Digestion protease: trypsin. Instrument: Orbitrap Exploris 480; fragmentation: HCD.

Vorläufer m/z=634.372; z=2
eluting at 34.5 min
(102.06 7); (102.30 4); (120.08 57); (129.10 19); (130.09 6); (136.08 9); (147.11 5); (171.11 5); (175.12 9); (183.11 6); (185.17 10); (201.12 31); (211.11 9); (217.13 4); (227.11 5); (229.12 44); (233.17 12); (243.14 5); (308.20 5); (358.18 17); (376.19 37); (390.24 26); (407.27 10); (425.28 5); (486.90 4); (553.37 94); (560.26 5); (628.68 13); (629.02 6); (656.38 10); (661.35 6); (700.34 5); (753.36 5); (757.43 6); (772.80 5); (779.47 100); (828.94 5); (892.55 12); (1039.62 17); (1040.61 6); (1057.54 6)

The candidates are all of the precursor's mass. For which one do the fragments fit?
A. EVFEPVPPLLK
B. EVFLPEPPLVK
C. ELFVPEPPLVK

Pick B, EVFLPEPPLVK. Matched b and y ions stand at 5 for A, 8 for B and 4 for C.

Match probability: 99%
Ions assigned:
  102.06 a1
  120.08 imm F
  129.10 y1-H2O
  130.09 y1-NH3
  147.11 y1
  201.12 a2
  211.11 b2-H2O
  227.11 internal-PE
  229.12 b2
  358.18 b3-H2O
  376.19 b3
  390.24 y7++
  407.27 internal-PPLV
  553.37 y5
  779.47 y7
  892.55 y8
  1039.62 y9